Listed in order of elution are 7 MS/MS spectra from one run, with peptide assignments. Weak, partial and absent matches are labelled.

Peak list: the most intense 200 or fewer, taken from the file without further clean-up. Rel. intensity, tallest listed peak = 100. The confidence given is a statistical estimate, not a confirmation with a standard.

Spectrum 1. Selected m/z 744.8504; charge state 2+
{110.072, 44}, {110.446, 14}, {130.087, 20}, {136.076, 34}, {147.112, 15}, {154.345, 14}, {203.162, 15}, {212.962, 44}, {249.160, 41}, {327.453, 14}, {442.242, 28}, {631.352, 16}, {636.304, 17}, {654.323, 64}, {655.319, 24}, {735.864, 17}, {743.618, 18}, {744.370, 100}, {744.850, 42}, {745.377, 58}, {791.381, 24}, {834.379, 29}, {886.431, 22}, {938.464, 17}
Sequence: LYDSAFHPDTGHK via the M+1 peak
ID confidence: probable, 90%
Matched intensity: 41%
Labelled peaks:
y1	147.112
y4	442.242
y6	654.323
y7	791.381
b7	834.379
y1-NH3	130.087
a2	249.160
H immonium	110.072
Y immonium	136.076

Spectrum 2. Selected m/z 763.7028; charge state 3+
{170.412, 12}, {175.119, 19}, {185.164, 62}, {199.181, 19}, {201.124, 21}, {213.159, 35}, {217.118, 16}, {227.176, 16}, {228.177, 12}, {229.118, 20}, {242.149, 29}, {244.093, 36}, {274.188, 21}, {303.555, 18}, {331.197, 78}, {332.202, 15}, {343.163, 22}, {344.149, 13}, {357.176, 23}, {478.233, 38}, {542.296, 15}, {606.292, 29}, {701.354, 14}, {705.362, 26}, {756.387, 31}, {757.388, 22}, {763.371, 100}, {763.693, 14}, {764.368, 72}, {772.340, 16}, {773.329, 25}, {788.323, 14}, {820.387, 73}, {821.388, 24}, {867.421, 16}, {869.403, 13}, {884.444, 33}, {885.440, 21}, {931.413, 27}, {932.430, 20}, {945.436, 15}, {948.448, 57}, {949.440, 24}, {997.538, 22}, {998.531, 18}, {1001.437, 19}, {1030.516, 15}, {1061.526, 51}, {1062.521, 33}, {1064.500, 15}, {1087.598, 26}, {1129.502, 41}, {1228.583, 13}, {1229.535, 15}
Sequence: VLEN[+0.9840]NSDLDQVLQDVQM[+15.9949]PSK
ID confidence: uncertain, 50%
Lower-ranked matches: VLENN[+0.9840]SDLDQVLQDVQM[+15.9949]PSK [uncertain, 40%]
Same sequence; the site is what is uncertain.
Labelled peaks (best match):
y3	331.197
y4	478.233
y5	606.292
y6	705.362
y7	820.387
y8	948.448
y9	1061.526
b2	213.159
b7	773.329
b9	1001.437
b10	1129.502
b11	1228.583
y2-NH3	217.118
y5-CH4SO	542.296
y7-CH4SO	756.387
y8-CH4SO	884.444
y8-NH3	931.413
y9-CH4SO	997.538
b8-NH3	869.403
a2	185.164
int. DL-CO	201.124
int. DL	229.118
int. LQ	242.149
int. DQ	244.093
int. DQV	343.163
int. LDQ	357.176
y3 isotope	332.202
y7-CH4SO isotope	757.388
y7 isotope	821.388
y8-CH4SO isotope	885.440
y9 isotope	1062.521

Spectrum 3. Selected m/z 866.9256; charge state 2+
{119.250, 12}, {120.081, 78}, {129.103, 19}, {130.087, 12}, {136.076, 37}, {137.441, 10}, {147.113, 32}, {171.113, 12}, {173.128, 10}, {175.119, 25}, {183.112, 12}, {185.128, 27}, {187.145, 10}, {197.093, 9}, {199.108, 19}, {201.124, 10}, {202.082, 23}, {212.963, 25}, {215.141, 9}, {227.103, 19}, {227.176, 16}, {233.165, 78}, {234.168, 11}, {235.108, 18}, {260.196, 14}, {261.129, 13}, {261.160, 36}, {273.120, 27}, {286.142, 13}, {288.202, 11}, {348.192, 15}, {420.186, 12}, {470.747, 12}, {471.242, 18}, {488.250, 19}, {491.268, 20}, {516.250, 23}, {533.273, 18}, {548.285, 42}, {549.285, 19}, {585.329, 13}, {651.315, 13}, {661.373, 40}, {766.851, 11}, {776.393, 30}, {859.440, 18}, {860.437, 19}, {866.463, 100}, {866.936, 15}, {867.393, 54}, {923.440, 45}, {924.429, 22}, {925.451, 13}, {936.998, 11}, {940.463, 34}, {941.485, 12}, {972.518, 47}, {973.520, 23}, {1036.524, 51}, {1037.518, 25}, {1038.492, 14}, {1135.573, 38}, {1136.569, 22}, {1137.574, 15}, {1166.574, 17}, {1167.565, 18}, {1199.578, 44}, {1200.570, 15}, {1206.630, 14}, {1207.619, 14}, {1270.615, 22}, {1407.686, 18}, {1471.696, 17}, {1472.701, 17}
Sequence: LFSNAYLM[+15.9949]DLGGC[+71.0371]IK via the M+1 peak
ID confidence: secure, 99%
Matched intensity: 57%
Labelled peaks:
y1	147.113
y2	260.196
y4	491.268
y5	548.285
y6	661.373
y7	776.393
y8	923.440
y9	1036.524
y10	1199.578
y11	1270.615
y13	1471.696
b2	261.160
b3	348.192
b5	533.273
y1-H2O	129.103
y1-NH3	130.087
y8-CH4SO	859.440
y9-CH4SO	972.518
y13-CH4SO	1407.686
b5-NH3	516.250
b10-H2O	1166.574
a2	233.165
int. LG	171.113
int. SN	202.082
int. FS	235.108
int. LM[+15.9949]	261.129
int. SNA	273.120
int. DLG	286.142
int. FSNA	420.186
F immonium	120.081
Y immonium	136.076
a2 isotope	234.168
y5 isotope	549.285
y8-CH4SO isotope	860.437
y9-CH4SO isotope	973.520
y13 isotope	1472.701

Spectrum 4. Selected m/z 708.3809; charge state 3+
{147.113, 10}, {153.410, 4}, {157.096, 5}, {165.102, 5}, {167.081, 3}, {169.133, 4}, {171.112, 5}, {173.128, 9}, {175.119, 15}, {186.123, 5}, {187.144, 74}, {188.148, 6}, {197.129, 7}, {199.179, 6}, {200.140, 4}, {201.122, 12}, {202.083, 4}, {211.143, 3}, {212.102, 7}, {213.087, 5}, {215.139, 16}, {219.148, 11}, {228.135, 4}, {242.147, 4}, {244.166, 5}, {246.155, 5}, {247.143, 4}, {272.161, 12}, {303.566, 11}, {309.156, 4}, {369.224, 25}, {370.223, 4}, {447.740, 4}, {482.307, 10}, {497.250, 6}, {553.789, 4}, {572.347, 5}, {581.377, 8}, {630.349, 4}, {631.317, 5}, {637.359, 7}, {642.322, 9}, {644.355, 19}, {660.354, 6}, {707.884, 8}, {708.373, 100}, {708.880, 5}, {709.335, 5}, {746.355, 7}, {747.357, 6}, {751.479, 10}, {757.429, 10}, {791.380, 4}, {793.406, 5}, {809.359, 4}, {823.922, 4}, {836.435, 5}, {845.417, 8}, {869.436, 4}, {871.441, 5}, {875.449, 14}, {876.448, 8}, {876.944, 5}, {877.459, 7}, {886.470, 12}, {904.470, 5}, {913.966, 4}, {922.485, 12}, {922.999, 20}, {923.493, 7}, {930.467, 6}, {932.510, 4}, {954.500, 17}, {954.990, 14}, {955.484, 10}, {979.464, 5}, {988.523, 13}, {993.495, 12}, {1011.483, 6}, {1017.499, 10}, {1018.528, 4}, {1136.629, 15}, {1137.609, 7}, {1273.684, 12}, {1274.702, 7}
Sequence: TIGVM[+15.9949]TMVHGDNVGLVLPPR via the M+1 peak
ID confidence: uncertain, 55%
Lower-ranked matches: TIGVMTM[+15.9949]VHGDNVGLVLPPR via the M+1 peak [outside chance, 35%]
Same sequence; the site is what is uncertain.
Labelled peaks (best match):
y1	175.119
y3	369.224
y4	482.307
y5	581.377
y7	751.479
y11	1136.629
y12	1273.684
y12 2+	637.359
y18 2+	954.500
b2	215.139
b3	272.161
b2-H2O	197.129
b9-CH4SO	922.485
a2	187.144
a3	244.166
a2 isotope	188.148
y3 isotope	370.223
b9-CH4SO isotope	923.493

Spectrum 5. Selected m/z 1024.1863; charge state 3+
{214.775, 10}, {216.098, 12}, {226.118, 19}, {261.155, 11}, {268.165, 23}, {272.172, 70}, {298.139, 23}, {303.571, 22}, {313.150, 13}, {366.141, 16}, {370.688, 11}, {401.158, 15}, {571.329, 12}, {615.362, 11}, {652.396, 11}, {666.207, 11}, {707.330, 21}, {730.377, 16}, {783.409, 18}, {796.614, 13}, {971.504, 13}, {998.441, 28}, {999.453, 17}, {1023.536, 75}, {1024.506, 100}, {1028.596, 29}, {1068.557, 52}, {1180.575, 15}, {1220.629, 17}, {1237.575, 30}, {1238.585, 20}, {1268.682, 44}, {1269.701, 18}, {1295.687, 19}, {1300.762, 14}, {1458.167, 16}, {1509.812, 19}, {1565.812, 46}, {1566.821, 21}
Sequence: M[+15.9949]HPVMASDIPAAPVAPAEPQTVLDALQQR via the M+1 peak
ID confidence: outside chance, 30%
Lower-ranked matches: MHPVM[+15.9949]ASDIPAAPVAPAEPQTVLDALQQR via the M+1 peak [outside chance, 25%]
Same sequence; the site is what is uncertain.
Labelled peaks (best match):
y6	730.377
y11	1268.682
y14	1565.812
y14 2+	783.409
b9	998.441
y24-H2O 2+	1220.629
int. APV	268.165
int. PAE	298.139
b9 isotope	999.453
y14 isotope	1566.821

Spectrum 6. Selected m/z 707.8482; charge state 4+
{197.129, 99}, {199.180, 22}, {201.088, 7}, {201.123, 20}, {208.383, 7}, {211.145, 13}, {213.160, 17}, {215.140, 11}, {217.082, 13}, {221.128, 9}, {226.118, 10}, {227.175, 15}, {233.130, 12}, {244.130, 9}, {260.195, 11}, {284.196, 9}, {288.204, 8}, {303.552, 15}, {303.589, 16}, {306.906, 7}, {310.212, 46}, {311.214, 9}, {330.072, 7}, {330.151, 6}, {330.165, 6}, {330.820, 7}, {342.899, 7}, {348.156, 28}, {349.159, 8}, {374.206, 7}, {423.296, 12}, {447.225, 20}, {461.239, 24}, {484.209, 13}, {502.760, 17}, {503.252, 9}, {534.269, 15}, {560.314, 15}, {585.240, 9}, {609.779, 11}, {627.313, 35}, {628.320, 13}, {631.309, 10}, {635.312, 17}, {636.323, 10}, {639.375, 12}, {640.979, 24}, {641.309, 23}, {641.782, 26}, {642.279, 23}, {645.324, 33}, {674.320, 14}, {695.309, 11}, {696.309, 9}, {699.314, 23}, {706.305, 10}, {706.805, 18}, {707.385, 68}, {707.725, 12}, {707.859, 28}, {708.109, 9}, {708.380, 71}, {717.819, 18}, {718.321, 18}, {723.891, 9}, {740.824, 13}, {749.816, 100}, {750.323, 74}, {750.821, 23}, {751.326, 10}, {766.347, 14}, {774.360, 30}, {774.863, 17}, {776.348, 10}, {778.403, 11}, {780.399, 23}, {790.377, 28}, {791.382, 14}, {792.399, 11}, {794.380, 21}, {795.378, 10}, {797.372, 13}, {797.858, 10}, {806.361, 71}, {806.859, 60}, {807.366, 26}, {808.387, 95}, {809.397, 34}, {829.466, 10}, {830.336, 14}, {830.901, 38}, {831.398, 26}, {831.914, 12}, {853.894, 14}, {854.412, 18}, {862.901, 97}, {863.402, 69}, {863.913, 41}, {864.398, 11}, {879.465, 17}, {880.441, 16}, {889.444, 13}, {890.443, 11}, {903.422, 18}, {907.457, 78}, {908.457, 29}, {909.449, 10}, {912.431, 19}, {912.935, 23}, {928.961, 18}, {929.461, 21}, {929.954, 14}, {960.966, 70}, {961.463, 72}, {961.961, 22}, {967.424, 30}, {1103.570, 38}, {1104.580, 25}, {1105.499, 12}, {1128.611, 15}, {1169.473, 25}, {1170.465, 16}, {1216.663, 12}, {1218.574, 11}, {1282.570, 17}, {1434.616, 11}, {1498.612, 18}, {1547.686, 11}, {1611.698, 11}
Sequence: LPYSPSYVPVILSELSDHMTFM[+15.9949]ER via the M+1 peak
ID confidence: probable, 85%
Lower-ranked matches: PLYSPSYVPVILSELSDHMTFM[+15.9949]ER via the M+1 peak [outside chance, 10%]
These differ by one swap of neighbours.
Matched intensity: 69%
Labelled peaks (best match):
y5	699.314
y7 2+	484.209
y9	1169.473
y9 2+	585.240
y10 2+	641.782
y12 2+	749.816
y13 2+	806.361
y14 2+	862.901
y15 2+	912.431
y16 2+	960.966
y16 3+	640.979
b2	211.145
b3	374.206
b4	461.239
b6	645.324
b7	808.387
b8	907.457
b10	1103.570
b11	1216.663
y4-CH4SO	534.269
y5-CH4SO	635.312
y10-CH4SO 2+	609.779
y12-CH4SO 2+	717.819
y13-CH4SO 2+	774.360
y14-CH4SO 2+	830.901
y14-H2O 2+	853.894
y15-CH4SO 2+	880.441
y16-CH4SO 2+	928.961
y21-H2O 2+	1218.574
b6-H2O	627.313
b7-H2O	790.377
b8-H2O	889.444
a8	879.465
int. VP	197.129
int. IL-CO	199.180
int. LS	201.123
int. VI	213.160
int. SE	217.082
int. IL	227.175
int. PVI	310.212
int. LSE	330.165
int. PYS	348.156
int. PVIL	423.296
int. PSYV	447.225
int. PVILSE	639.375
int. PVI isotope	311.214
int. PYS isotope	349.159
b6-H2O isotope	628.320
y16 3+ isotope	641.309
y10 2+ isotope	642.279
y12-CH4SO 2+ isotope	718.321
y12 2+ isotope	750.323
y12 2+ 2nd isotope	750.821
y12 2+ 3rd isotope	751.326
y13-CH4SO 2+ isotope	774.863
b7-H2O isotope	791.382
y13 2+ isotope	806.859
y13 2+ 2nd isotope	807.366
b7 isotope	809.397
y14-CH4SO 2+ isotope	831.398
y14 2+ isotope	863.402
b8-H2O isotope	890.443
b8 isotope	908.457
y15 2+ isotope	912.935
y16-CH4SO 2+ isotope	929.461
y16 2+ isotope	961.463
y16 2+ 2nd isotope	961.961
b10 isotope	1104.580

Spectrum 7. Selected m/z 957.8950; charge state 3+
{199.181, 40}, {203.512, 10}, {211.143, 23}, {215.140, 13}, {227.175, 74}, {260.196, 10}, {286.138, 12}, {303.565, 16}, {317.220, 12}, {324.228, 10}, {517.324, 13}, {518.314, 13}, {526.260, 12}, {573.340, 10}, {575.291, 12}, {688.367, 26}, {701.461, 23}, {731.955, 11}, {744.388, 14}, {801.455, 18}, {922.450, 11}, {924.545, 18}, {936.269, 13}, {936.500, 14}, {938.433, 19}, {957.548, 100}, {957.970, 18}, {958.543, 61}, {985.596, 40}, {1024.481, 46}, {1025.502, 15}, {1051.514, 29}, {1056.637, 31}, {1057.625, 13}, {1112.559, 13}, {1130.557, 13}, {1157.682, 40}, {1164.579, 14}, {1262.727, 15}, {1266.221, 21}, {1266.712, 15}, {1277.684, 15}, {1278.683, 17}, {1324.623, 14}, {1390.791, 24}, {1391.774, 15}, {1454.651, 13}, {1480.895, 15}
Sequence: LLLPFADQHIEIPLLTAGNIALTVGLK via the M+1 peak
ID confidence: probable, 90%
Matched intensity: 43%
Labelled peaks:
y2	260.196
y3	317.220
y5	517.324
y7	701.461
y10	985.596
y11	1056.637
y12	1157.682
y15	1480.895
y24 2+	1266.221
b2	227.175
b11	1277.684
b12	1390.791
y15-H2O 2+	731.955
a2	199.181
int. LP	211.143
int. LT	215.140
int. LLP	324.228
y24 2+ isotope	1266.712
b11 isotope	1278.683

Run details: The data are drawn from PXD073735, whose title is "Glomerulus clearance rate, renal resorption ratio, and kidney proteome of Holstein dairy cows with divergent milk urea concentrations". Species of origin: Bos taurus. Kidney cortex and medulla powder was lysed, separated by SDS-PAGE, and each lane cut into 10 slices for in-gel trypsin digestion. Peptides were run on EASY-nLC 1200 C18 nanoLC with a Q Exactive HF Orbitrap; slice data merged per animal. Recorded for this sample: strain: German Holstein; material: kidney cortex and medulla; medium: total mixed ration, 15% crude protein. Proteins were subjected to digestion with trypsin. MS used: Q Exactive HF.